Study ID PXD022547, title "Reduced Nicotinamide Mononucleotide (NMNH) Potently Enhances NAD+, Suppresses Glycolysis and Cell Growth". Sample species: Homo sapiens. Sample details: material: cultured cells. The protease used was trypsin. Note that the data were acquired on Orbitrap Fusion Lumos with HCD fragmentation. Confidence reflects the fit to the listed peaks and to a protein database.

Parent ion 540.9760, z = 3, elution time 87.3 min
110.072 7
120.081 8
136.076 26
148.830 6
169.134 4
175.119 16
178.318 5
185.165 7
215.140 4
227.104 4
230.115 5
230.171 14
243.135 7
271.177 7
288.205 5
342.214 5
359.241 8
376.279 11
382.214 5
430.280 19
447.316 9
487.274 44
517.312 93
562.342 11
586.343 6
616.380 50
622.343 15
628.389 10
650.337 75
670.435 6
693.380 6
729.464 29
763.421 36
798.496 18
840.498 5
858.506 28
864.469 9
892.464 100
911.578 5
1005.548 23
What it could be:
- (tmt)-EQYLELVSAALR [almost certain]
Modifications: a TMT 6/10/11-plex tag on the N-terminus | Elemental formula: C70[13C]4H122N17[15N]O22 | Theoretical neutral mass: 1619.9086 Da | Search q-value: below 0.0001 | Protein's organism: Homo sapiens | Residues whose order the peaks leave open: E1-Q2
Matched peaks: 136.076 (imm Y), 175.119 (y1), 215.140 (internal LE-CO), 230.115 (internal SAA), 230.171 (whole tag), 243.135 (internal LE), 271.177 (y2-NH3), 288.205 (y2), 342.214 (y3-NH3), 359.241 (y3), 430.280 (y4), 487.274 (b2), 517.312 (y5), 616.380 (y6), 622.343 (a3), 650.337 (b3), 729.464 (y7), 763.421 (b4), 840.498 (y8-H2O), 858.506 (y8), 864.469 (a5), 892.464 (b5), 1005.548 (b6)